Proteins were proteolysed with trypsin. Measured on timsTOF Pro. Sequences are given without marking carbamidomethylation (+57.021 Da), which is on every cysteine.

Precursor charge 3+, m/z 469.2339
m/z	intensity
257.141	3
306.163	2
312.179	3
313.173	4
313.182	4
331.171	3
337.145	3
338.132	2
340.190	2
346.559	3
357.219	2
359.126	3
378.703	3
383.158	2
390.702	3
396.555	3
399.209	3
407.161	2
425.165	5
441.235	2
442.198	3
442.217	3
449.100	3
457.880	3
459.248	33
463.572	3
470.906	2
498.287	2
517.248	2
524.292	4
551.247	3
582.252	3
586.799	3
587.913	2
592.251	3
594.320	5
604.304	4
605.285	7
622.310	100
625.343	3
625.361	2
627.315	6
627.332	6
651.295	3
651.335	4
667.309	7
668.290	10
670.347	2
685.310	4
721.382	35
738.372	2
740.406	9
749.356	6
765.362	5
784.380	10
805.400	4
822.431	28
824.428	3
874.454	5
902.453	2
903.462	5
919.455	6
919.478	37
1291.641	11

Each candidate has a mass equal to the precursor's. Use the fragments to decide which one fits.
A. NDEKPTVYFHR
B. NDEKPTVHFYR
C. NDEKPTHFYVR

A, sequence NDEKPTVYFHR. b and y ion matches: 11 for A, 9 for B and 7 for C.

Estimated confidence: 0.99
Assignments: y_2 at 312.179; b_3 at 359.126; y_3-H2O at 441.235; y_3-NH3 at 442.217; y_3 at 459.248; y_8^2+ at 524.292; y_4-H2O at 604.304; y_4-NH3 at 605.285; y_4 at 622.310; b_6-H2O at 667.309; b_6-NH3 at 668.290; b_6 at 685.310; y_5 at 721.382; b_7 at 784.380; y_6-NH3 at 805.400; y_6 at 822.431; y_7-NH3 at 902.453; y_7 at 919.478; y_10 at 1291.641